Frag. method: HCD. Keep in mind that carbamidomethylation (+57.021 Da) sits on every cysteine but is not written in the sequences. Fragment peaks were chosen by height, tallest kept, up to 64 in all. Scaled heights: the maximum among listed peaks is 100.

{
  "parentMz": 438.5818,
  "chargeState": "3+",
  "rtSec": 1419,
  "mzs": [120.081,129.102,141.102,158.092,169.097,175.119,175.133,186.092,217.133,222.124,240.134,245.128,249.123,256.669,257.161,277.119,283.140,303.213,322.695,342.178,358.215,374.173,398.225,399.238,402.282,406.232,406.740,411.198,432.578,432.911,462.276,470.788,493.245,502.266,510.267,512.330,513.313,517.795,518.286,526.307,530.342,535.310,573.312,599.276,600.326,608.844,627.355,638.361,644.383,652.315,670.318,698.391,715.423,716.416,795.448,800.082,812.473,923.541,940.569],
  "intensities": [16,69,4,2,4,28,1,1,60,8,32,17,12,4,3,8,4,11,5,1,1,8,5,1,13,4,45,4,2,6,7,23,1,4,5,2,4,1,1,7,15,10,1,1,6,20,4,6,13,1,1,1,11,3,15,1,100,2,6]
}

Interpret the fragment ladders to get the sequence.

A precursor at m/z 438.5818 with charge 3+ means a neutral mass of 1312.724 Da.

y series from the C-terminal end, starting value H2O + H+ (19.018):
y1 175.119: +156.101 = R
y2 303.213: +128.094 = K
y3 402.282: +99.069 = V
y4 530.342: +128.060 = Q
y5 644.383: +114.041 = N
y6 715.423: +71.040 = A
y7 812.473: +97.050 = P
y8 940.569: +128.096 = K
Subtract the last y ion from the whole peptide (MH+): 373.16 = an unresolved gap

b series, N-terminal residue first, counted from a proton (1.007):
b2 245.128: +244.121 = a mass that would fit F + P, or L/I + M
b3 374.173: +129.045 = E
b4 502.266: +128.093 = K

Sequence with mass gaps: {244.121}EKPANQVKR.

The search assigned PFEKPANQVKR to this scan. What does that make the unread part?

244.121 = PF (calculated 244.121)
Its calculated mass is 1312.725 Da, and the precursor gives 1312.724.

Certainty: high
Peak annotations:
imm(F)	120.08
internal-PA-CO	141.10
y1-NH3+	158.09
internal-PA	169.10
y1+	175.12
a2+	217.13
b2+	245.13
internal-FE-CO	249.12
y4-NH3++	257.16
internal-FE	277.12
internal-PAN	283.14
y2+	303.21
y5++	322.70
internal-NQV	342.18
y6++	358.22
b3+	374.17
y7-NH3++	398.23
y3+	402.28
y10+++	406.23
y7++	406.74
internal-PANQ	411.20
precursor-H2O+++	432.58
precursor-NH3+++	432.91
y8-NH3++	462.28
y8++	470.79
b4+	502.27
internal-PANQV	510.27
y4-H2O+	512.33
y4-NH3+	513.31
y9-H2O++	526.31
y4+	530.34
y9++	535.31
y10-NH3++	600.33
y10++	608.84
y5-NH3+	627.36
internal-PANQVK	638.36
y5+	644.38
y6-NH3+	698.39
y6+	715.42
y7-NH3+	795.45
y7+	812.47
y8-NH3+	923.54
y8+	940.57